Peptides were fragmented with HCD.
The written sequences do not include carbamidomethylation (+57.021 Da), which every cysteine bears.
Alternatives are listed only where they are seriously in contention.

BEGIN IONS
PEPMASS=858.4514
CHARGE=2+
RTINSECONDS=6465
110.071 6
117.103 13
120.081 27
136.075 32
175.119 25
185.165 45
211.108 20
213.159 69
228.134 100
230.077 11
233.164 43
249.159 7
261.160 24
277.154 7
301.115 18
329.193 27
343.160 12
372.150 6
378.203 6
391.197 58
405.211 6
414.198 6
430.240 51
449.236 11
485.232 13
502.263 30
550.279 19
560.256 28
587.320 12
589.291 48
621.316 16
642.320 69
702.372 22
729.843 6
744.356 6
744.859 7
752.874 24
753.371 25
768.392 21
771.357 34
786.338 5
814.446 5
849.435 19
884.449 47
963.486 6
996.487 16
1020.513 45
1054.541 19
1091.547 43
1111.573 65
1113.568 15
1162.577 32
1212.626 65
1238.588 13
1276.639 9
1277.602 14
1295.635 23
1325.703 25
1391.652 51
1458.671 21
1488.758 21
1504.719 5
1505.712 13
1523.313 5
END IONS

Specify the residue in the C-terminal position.
Arginine [R].

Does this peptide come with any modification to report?
No, none.

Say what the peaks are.
y1+ = 175.119 | y3+ = 329.193 | y4+ = 430.240 | y6+ = 642.320 | y7+ = 771.357 | y8+ = 884.449 | y11+ = 1111.573 | y12+ = 1212.626 | y13+ = 1325.703 | y14+ = 1488.758 | b2+ = 228.134 | b3+ = 391.197 | b2-NH3+ = 211.108 | b5-H2O+ = 587.320 | b8-H2O+ = 814.446 | int(YL-CO) = 249.159 | int(YL) = 277.154 | int(YLT) = 378.203 | int(QYL) = 405.211 | imm. Y = 136.075

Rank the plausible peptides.
VQYLTGGLIEPDTPGR, 0.99

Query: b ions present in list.
b2 and b3.